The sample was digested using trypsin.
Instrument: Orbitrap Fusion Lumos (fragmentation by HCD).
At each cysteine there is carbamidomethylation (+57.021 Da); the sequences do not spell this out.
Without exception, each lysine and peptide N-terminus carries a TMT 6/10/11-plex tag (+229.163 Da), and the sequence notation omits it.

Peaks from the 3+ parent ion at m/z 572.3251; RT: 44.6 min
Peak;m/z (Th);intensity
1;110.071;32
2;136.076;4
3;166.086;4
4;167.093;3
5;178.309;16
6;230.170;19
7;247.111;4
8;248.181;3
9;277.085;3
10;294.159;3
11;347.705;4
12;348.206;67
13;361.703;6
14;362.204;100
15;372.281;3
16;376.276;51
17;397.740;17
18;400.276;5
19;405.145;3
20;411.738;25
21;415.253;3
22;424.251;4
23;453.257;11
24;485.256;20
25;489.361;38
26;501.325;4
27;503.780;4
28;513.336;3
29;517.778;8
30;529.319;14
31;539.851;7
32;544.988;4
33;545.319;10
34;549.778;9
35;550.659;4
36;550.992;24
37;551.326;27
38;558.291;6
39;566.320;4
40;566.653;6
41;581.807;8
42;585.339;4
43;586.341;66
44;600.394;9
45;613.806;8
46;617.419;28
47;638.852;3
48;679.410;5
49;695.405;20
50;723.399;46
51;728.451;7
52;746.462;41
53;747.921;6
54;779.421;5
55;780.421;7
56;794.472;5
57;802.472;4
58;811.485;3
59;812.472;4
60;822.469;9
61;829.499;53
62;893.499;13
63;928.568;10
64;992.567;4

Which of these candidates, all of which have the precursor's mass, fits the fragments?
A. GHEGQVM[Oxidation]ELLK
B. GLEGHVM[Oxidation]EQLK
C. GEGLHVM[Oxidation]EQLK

B; GLEGHVM[Oxidation]EQLK. Totals of matched b and y ions: 4 for A, 16 for B and 14 for C.

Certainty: near certain
Identified fragments:
110.071,imm H
230.170,intact tag
247.111,internal VM[Oxidation]
277.085,internal M[Oxidation]E
294.159,internal GHV
362.204,b5 2+
372.281,a2
376.276,y1
400.276,b2
405.145,internal M[Oxidation]EQ
411.738,b6 2+
485.256,b7 2+
489.361,y2
501.325,a3
529.319,b3
549.778,b8 2+
550.992,p-CH4SO 3+
551.326,p-CH4SO 3+ M+1
566.320,p-H2O 3+
566.653,p-NH3 3+
586.341,b4
600.394,y3-NH3
613.806,b9 2+
617.419,y3
695.405,a5
723.399,b5
728.451,y4-H2O
746.462,y4
794.472,a6
822.469,b6
829.499,y5-CH4SO
893.499,y5
928.568,y6-CH4SO
992.567,y6